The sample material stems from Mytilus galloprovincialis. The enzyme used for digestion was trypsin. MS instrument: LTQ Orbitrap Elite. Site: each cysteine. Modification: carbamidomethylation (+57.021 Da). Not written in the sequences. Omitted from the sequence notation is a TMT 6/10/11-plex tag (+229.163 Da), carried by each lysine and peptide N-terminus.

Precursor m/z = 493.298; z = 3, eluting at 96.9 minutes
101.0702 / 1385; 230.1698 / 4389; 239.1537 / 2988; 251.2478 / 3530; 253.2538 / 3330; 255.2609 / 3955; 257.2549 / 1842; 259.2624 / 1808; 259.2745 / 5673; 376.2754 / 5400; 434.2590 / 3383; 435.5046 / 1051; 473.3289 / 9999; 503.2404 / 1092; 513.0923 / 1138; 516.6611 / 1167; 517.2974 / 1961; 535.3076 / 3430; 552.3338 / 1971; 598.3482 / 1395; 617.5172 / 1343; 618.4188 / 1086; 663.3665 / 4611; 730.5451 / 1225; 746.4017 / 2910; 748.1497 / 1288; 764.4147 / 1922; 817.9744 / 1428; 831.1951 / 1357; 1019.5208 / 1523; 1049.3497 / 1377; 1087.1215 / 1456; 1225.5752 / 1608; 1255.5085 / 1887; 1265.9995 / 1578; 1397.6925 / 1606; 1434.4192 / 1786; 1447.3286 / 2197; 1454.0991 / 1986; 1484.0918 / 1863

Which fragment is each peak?
y1: 376.2754
y2: 473.3289
b2: 434.2590
b3: 535.3076
b4: 663.3665
b5: 764.4147
b3-H2O: 517.2974
b5-H2O: 746.4017
immonium Q: 101.0702
tag ion: 230.1698

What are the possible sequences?
GFTQTQLPK
P(correct): 99%

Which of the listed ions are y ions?
y1 and y2.